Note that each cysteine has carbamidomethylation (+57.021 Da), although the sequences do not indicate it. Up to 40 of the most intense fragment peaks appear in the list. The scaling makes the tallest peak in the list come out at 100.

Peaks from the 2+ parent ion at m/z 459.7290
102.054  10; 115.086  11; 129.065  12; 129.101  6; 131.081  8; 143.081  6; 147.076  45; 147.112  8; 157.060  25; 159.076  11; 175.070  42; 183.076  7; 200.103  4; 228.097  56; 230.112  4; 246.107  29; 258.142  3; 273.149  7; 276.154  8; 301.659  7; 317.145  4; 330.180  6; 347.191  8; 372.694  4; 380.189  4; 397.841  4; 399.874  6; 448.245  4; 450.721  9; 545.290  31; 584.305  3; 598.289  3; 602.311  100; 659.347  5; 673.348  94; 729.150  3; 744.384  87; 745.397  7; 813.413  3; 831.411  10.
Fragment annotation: {"y1+": 147.11, "y2+": 276.15, "y3+": 347.19, "y5+": 545.29, "y5++": 273.15, "y6+": 602.31, "y6++": 301.66, "y7+": 673.35, "y8+": 744.38, "y8++": 372.69, "y9+": 831.41, "b2+": 175.07, "b3+": 246.11, "b4+": 317.15, "y1-H2O+": 129.10, "y2-H2O+": 258.14, "y6-H2O+": 584.31, "y9-H2O+": 813.41, "b2-H2O+": 157.06, "b3-H2O+": 228.10, "a2+": 147.08, "prec-H2O++": 450.72, "int(AA-CO)": 115.09, "int(AG)": 129.07, "int(SA-CO)": 131.08, "int(AA)": 143.08, "int(SA)": 159.08, "int(AAG)": 200.10, "int(SAA)": 230.11, "imm(E)": 102.05}
What it could be:
1) SSAAGPTAEK 99%
Precursor error: -2.2 ppm | Matched intensity: 93% | Cleavages seen: 8 of 9 | From protein: Sarcosine dehydrogenase, mitochondrial (SARDH, Q9UL12) | Protein positions: 29-38

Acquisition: Sample organism: Homo sapiens. The study builds a mass spectrometry based draft of the human proteome from many human tissues, body fluids and cell lines, with the aim of detecting as many proteins as possible, including 'missing proteins'. These runs appear to be the adopted collection in which each sample was split into about 24 fractions, each measured separately. The peptide ions were fragmented by HCD.